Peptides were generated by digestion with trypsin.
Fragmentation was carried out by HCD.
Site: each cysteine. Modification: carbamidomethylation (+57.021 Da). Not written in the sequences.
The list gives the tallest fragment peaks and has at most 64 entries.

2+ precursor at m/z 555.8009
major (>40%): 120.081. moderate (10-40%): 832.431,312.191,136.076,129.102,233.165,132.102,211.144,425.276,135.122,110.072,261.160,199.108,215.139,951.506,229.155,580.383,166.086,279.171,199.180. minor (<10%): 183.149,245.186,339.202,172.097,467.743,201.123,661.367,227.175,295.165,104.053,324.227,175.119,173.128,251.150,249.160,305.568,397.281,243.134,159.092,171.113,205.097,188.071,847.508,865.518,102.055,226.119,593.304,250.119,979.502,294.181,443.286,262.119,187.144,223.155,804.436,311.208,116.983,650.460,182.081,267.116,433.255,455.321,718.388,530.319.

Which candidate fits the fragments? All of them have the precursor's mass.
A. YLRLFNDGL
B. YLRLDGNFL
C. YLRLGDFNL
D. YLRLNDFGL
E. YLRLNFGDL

Best fit: B
A count of matched b and y ions gives 3 for A, 7 for B, 4 for C, 3 for D and 3 for E.

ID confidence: 98%
Peak identities: {"F immonium": 120.081, "y1": 132.102, "Y immonium": 136.076, "a2": 249.160, "y2-H2O": 261.160, "y2": 279.171, "b3": 433.255, "b5": 661.367, "b6": 718.388, "a7": 804.436, "b7": 832.431, "a8": 951.506, "b8": 979.502}